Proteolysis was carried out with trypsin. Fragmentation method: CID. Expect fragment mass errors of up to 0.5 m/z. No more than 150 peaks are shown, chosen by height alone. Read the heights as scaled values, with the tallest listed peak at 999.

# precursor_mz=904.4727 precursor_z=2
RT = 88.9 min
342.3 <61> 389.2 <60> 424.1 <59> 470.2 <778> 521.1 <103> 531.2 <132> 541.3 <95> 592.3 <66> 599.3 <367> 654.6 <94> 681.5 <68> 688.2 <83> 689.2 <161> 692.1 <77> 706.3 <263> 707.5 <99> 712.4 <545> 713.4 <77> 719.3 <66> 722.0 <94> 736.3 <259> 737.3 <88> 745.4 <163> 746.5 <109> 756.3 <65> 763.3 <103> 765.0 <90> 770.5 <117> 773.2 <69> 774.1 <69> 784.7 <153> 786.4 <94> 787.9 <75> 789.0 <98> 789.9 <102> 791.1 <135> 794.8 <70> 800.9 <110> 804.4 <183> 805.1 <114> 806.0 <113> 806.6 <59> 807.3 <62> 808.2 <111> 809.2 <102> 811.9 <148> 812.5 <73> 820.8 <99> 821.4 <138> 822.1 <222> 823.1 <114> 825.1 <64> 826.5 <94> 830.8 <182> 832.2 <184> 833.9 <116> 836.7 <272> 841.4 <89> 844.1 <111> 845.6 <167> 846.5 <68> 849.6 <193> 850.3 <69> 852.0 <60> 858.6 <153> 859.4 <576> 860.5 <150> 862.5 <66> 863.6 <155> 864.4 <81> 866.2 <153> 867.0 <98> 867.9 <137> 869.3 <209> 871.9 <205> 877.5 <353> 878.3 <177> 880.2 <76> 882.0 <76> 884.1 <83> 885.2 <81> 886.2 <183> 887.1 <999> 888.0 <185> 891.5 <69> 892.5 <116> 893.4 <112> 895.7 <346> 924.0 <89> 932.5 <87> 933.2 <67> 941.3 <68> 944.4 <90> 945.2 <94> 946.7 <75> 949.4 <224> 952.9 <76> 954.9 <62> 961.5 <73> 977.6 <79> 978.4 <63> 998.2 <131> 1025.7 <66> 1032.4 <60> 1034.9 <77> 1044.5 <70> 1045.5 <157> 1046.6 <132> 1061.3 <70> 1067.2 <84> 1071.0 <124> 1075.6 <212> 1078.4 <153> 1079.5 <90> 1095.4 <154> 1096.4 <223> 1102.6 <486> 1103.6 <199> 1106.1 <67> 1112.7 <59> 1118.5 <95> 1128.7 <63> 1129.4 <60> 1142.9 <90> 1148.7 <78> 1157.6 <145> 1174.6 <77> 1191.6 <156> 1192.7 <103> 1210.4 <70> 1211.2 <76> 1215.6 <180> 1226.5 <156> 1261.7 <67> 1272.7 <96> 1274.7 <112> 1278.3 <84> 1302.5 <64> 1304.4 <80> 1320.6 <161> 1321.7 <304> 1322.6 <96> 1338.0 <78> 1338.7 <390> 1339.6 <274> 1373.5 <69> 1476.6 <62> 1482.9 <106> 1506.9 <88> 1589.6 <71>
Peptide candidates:
  SIDYNLGWFLEPVVR - near certain
Mods: none; Molecular formula: C86H126N20O23; Theoretical neutral mass: 1806.9305 Da; Matched intensity: 34%; Bond coverage: 8 of 14
Fragment assignments:
470.2	y4
599.3	y5
712.4	y6
859.4	y7
1045.5	y8
1102.6	y9
1215.6	y10
804.4	y13 2+
706.3	b6
763.3	b7
949.4	b8
1096.4	b9
1338.7	b11
841.4	y7-H2O
688.2	b6-H2O
689.2	b6-NH3
1078.4	b9-H2O
1191.6	b10-H2O
1320.6	b11-H2O
1321.7	b11-NH3
895.7	p-H2O 2+
707.5	b6 isotope
713.4	y6 isotope
860.5	y7 isotope
1046.6	y8 isotope
1103.6	y9 isotope
1192.7	b10-H2O isotope
1322.6	b11-NH3 isotope
1339.6	b11 isotope